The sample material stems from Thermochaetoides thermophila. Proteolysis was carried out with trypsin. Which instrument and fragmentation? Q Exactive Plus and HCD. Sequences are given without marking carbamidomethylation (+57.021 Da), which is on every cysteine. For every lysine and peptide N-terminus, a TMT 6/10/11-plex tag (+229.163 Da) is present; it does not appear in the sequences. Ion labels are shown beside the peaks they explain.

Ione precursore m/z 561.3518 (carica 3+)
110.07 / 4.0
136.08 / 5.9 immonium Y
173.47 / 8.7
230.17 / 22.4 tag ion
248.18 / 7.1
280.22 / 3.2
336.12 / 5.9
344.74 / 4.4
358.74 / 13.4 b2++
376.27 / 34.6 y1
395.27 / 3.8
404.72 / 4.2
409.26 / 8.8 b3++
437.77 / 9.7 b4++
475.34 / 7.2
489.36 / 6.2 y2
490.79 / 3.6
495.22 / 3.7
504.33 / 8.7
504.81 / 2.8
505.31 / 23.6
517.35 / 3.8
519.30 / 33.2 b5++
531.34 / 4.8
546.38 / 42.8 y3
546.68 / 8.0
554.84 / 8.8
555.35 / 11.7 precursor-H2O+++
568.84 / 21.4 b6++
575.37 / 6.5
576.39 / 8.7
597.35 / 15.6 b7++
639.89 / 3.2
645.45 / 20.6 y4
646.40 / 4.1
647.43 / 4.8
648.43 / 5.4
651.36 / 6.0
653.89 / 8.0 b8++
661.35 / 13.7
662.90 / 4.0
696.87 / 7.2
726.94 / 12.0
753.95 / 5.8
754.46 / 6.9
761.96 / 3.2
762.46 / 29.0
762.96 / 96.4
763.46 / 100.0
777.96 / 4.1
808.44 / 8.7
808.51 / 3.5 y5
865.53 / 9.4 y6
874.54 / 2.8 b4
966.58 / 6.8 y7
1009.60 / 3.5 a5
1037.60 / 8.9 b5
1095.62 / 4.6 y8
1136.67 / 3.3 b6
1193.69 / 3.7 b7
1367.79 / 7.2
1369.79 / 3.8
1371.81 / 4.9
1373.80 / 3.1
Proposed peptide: KETGYVGLK
P(correct): 0.99
Alternatives: none
Modifications: only the fixed ones; Formula: C69[13C]12H135N14[15N]3O20; Share of listed intensity explained: 39%; Bonds covered: 8 of 8; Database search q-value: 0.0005; Order not shown by the fragments: none